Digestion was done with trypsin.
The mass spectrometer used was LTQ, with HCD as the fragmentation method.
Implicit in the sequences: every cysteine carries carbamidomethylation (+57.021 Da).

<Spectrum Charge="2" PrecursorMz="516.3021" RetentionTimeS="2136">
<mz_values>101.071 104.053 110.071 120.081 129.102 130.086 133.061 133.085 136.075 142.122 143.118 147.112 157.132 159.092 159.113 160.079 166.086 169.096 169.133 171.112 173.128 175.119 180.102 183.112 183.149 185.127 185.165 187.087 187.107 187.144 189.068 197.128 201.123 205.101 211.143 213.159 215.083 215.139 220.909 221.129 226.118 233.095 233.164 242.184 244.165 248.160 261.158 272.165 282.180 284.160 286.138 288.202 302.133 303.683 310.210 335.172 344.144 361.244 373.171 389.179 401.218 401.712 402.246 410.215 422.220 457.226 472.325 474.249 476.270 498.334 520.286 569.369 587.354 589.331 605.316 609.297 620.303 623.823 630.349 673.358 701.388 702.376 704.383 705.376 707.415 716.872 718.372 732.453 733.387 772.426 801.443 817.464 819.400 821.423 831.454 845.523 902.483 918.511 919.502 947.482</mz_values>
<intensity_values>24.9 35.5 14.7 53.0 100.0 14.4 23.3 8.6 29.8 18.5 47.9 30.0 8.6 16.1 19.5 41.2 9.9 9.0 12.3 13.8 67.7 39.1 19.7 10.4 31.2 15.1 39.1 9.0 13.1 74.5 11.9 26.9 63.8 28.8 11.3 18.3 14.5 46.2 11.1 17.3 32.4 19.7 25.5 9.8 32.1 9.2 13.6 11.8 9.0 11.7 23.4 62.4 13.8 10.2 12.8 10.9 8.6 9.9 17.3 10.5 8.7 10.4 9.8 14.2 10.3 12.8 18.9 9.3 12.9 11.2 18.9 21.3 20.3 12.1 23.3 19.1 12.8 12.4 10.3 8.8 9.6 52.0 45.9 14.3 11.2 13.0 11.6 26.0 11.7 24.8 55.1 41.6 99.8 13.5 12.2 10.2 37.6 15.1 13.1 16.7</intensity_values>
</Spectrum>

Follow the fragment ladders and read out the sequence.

A neutral mass of 1030.590 Da follows from the precursor at m/z 516.3021 with charge 2+.

The y-ion series, read from the C-terminus, with a start of 19.018 (water plus a proton):
y1 147.112: +128.094 = K
y2 248.160: +101.048 = T
y3 361.244: +113.084 = L/I
y4 476.270: +115.026 = D
y5 605.316: +129.046 = E
y6 704.383: +99.067 = V
y7 817.464: +113.081 = L/I
y8 918.511: +101.047 = T
MH+ - last y ion: 113.09 = L/I

Result: LTIVEDLTK, 1030.591 Da (calculated). The masses do not tell L from I, so that choice is not read from the ladders.

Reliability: almost certain
Assigned peaks:
* 129.102 = y(1)-H2O
* 130.086 = y(1)-NH3
* 147.112 = y(1)
* 187.144 = a(2)
* 197.128 = b(2)-H2O
* 215.139 = b(2)
* 248.160 = y(2)
* 310.210 = b(3)-H2O
* 361.244 = y(3)
* 476.270 = y(4)
* 605.316 = y(5)
* 704.383 = y(6)
* 817.464 = y(7)
* 918.511 = y(8)
Looks chimeric with: MTVDDLIAR [z=2] - y(1) 175.119, b(2) 233.095, y(4) 472.325, y(5) 587.354, y(6) 702.376, y(7) 801.443